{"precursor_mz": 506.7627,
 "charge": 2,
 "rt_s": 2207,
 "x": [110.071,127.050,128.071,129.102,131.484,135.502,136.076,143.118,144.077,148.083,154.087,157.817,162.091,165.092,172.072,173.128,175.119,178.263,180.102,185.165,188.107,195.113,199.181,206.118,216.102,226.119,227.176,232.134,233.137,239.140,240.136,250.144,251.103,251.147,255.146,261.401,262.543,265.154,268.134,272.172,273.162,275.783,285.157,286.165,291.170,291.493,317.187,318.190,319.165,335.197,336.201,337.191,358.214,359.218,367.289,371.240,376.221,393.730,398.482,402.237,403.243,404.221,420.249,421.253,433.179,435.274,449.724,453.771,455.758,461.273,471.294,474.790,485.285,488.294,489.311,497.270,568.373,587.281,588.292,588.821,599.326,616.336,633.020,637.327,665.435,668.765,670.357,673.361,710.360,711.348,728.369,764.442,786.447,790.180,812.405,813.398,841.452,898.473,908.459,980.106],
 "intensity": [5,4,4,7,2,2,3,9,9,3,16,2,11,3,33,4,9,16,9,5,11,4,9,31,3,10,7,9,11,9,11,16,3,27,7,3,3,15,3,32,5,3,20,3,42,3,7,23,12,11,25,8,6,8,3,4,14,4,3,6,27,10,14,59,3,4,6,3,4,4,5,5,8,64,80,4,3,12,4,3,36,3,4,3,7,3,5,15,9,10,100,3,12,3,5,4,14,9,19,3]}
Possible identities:
1. NGIENNVPR, very high, 99%
Modifications: none; Molecular formula: C41H69N15O15; Precursor error: +1.1 ppm; Share of listed intensity explained: 25%; From protein: Embigin (EMB, Q6PCB8); Location: 310-318; Neutral mass: 1011.511 Da; Residues whose order the peaks leave open: none
Peaks accounted for: a2 144.08, b2 172.07, y1 175.12, y2-17 255.15, y2 272.17, b3 285.16, y3 371.24, y4 485.29, y5 599.33, y6-18 710.36, y6-17 711.35, y6 728.37, y7 841.45, y8 898.47

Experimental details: The biological material was derived from Homo sapiens. Proteolytic digestion was not part of the sample preparation. Spectra were acquired by HCD fragmentation.